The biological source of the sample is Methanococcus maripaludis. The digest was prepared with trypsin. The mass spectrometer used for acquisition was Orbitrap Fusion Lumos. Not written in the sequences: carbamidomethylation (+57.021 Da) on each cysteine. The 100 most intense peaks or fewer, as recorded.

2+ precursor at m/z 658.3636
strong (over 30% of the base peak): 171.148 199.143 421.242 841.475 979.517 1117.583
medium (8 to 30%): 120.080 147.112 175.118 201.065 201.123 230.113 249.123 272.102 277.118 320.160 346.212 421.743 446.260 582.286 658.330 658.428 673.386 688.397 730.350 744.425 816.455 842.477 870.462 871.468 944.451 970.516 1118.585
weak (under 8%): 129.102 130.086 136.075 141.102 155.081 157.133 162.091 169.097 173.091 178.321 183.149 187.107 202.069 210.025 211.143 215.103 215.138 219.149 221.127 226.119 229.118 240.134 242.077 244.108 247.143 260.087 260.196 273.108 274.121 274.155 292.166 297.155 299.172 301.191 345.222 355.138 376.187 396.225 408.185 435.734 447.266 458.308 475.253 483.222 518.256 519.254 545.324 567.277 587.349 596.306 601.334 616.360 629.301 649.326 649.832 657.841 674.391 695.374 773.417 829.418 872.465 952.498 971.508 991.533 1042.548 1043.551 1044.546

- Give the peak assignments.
  120.080 = immonium F; 129.102 = y1-H2O; 130.086 = y1-NH3; 141.102 = internal PA-CO; 147.112 = y1; 169.097 = internal PA; 171.148 = a2; 199.143 = b2; 219.149 = internal VF-CO; 226.119 = internal PAG; 247.143 = internal VF; 249.123 = internal FE-CO; 260.196 = y2; 277.118 = internal FE; 297.155 = internal PAGA; 299.172 = internal AGAV; 346.212 = b3; 376.187 = internal VFE; 396.225 = internal PAGAV; 421.242 = y9++; 421.743 = y9++ 13C; 446.260 = y4; 447.266 = y4 13C; 475.253 = b4; 545.324 = y5; 616.360 = y6; 673.386 = y7; 674.391 = y7 13C; 744.425 = y8; 841.475 = y9; 842.477 = a9; 870.462 = b9; 952.498 = y10-H2O; 970.516 = y10; 1117.583 = y11; 1118.585 = y11 13C

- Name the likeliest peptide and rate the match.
  1. VVFEPAGAVGEIK	very high, 99%

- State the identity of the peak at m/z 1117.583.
  m/z 1117.583 is y11: the last 11 residues (FEPAGAVGEIK), charge 1+.

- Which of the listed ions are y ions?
  y1, y2, y4, y5, y6, y7, y8, y9, y10 and y11.

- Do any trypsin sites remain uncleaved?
  None.

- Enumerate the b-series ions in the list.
  b2, b3, b4 and b9.